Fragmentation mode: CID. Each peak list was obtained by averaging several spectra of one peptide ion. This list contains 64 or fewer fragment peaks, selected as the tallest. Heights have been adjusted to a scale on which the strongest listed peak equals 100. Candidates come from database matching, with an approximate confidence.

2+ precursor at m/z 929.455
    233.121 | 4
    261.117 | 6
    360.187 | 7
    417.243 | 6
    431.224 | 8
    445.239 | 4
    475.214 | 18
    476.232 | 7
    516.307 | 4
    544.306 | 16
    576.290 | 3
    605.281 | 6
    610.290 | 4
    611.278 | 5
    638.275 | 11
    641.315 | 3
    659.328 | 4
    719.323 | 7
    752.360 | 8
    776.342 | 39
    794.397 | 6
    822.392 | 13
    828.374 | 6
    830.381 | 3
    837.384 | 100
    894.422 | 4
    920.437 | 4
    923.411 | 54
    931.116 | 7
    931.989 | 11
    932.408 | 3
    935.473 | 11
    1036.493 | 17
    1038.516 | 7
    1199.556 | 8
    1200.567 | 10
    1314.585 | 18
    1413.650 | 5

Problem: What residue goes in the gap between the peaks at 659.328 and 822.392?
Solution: The gap amounts to 163.064; the matching residue is tyrosine (Y) at residue mass 163.063.

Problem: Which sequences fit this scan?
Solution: ALPYVDYIFGNETEAR (prob. 99%)

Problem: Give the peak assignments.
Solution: 233.12 -> internal PY-CO | 261.12 -> internal PY | 360.19 -> internal PYV | 417.24 -> a4 | 445.24 -> b4 | 475.21 -> internal PYVD | 516.31 -> a5 | 544.31 -> b5 | 605.28 -> y5 | 638.28 -> internal PYVDY | 659.33 -> b6 | 719.32 -> y6 | 776.34 -> y7 | 794.40 -> a7 | 822.39 -> b7 | 828.37 -> y14-H2O 2+ | 837.38 -> y14 2+ | 920.44 -> p-H2O 2+ | 923.41 -> y8 | 935.47 -> b8 | 1036.49 -> y9 | 1199.56 -> y10 | 1200.57 -> y10 M+1 | 1314.59 -> y11 | 1413.65 -> y12

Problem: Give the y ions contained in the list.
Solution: y5, y6, y7, y8, y9, y10, y11, y12 and y14.

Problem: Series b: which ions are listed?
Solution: b4, b5, b6, b7 and b8.

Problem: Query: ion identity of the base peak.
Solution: Ion: y14 2+. m/z: 837.384. Corresponds to the last 14 residues (PYVDYIFGNETEAR), charge 2+.